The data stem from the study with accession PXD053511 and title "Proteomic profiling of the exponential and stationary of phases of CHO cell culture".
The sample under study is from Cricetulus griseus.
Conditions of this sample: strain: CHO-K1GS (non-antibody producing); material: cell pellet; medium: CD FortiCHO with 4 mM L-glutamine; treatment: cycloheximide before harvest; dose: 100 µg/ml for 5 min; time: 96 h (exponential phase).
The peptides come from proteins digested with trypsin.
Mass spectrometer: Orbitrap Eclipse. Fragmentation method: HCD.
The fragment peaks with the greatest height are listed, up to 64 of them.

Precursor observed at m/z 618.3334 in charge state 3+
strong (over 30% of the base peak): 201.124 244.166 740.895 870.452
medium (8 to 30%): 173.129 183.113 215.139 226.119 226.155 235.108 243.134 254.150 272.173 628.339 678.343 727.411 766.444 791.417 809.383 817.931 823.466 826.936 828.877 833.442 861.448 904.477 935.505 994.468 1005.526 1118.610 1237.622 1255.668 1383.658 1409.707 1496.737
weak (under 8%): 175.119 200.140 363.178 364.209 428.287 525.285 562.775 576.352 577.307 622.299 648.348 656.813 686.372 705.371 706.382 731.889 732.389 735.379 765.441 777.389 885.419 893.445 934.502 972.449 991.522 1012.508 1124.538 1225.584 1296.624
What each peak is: y2 (244.166), y4 (428.287), y6 (686.372), y7 (833.442), y8 (904.477), y9 (1005.526), y10 (1118.610), y11 (1255.668), y11(2+) (628.339), y13(2+) (740.895), y14(2+) (791.417), y15(2+) (826.936), y16(2+) (870.452), b2 (201.124), b7 (735.379), b14 (1496.737), y2-H2O (226.155), y13-H2O(2+) (731.889), y15-H2O(2+) (817.931), y16-H2O(2+) (861.448), b2-H2O (183.113), b3-H2O (254.150), a2 (173.129), int. LT (215.139), int. PQ (226.119), int. PQH (363.178), int. PQHLT (577.307), int. PQHLTA (648.348), y13-H2O(2+) 13C (732.389)
Candidates, best first:
1) ISATPQHLTAFEEAIPK 99%
Modifications: none; Elemental formula: C84H133N21O26; Calculated mass: 1851.9731 Da; Precursor error: +2.9 ppm; Intensity explained: 69%; Organism: Cricetulus griseus